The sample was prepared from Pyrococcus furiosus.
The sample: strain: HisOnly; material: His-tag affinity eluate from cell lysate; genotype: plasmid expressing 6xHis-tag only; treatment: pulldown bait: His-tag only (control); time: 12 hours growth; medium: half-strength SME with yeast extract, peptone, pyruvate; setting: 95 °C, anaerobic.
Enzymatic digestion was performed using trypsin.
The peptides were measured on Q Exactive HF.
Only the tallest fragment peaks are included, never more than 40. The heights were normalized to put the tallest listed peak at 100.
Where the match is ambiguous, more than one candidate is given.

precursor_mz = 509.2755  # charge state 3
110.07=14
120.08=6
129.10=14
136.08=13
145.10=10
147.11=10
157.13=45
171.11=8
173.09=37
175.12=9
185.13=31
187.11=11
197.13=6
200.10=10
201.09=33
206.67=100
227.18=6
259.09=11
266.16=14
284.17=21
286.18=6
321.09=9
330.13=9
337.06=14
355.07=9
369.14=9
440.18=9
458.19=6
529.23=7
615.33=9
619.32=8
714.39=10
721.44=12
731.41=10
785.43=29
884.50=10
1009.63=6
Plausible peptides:
- IAEEAGAVAVM[Oxidation]ALHK 0.99
Molecular formula: C66H112N18O21S; Precursor error: +5.0 ppm; Explained intensity: 42%; From protein: Pyridoxal 5'-phosphate synthase subunit PdxS (pdxS, Q8U0Q6); Position in protein: 39-53; Organism: Pyrococcus furiosus; Neutral mass: 1524.805 Da
Annotation: Imm-H 110.07 | y1-H2O 129.10 | y1 147.11 | a2 157.13 | b2 185.13 | int. AGA 200.10 | y2-H2O 266.16 | y2 284.17 | a3 286.18 | int. AEE 330.13 | y5 615.33 | y6 714.39 | y7-CH4SO 721.44 | y7 785.43 | y8 884.50